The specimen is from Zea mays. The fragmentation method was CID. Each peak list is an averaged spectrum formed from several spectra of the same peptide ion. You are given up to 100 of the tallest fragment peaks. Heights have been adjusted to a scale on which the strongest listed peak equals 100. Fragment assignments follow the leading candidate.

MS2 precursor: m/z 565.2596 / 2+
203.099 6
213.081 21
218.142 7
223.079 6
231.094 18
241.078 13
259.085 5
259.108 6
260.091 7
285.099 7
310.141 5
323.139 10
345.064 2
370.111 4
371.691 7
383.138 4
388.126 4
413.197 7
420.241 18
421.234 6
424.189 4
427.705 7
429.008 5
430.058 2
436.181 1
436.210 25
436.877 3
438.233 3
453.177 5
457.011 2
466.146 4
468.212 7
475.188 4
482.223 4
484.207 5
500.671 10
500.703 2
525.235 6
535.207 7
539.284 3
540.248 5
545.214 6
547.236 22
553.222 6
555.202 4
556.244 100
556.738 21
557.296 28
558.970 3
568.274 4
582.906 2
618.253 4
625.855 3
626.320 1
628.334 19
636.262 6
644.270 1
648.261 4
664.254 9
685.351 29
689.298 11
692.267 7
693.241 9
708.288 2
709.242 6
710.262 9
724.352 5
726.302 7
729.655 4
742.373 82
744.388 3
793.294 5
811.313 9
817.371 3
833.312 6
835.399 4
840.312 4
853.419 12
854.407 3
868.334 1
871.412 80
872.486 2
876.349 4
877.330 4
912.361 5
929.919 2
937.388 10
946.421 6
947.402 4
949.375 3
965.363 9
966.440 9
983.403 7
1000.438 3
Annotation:
y2+	218.14
y4+	420.24
y5+	557.30
y6+	628.33
y7+	685.35
y8+	742.37
y8++	371.69
y9+	871.41
y9++	436.21
y10+	1000.44
b2+	259.09
b3+	388.13
b7+	710.26
b8+	811.31
b9+	912.36
b10+	983.40
y5-H2O+	539.28
y8-H2O+	724.35
y9-H2O+	853.42
y9-NH3+	854.41
y9-NH3++	427.71
b2-H2O+	241.08
b3-H2O+	370.11
b6-H2O+	555.20
b7-H2O+	692.27
b8-H2O+	793.29
b10-H2O+	965.36
a2+	231.09
prec-H2O++	556.24
prec-NH3++	556.74
int(TT)	203.10
int(AHT)	310.14
int(GGAH)	323.14
Peptide call: EEEGGAHTTAK
Match confidence: confident, 99%
Formula: C45H72N14O20
Calculated monoisotopic mass: 1128.5047 Da
Explained intensity: 64%
Backbone bonds with an ion: 10 of 10
Order taken from the database: none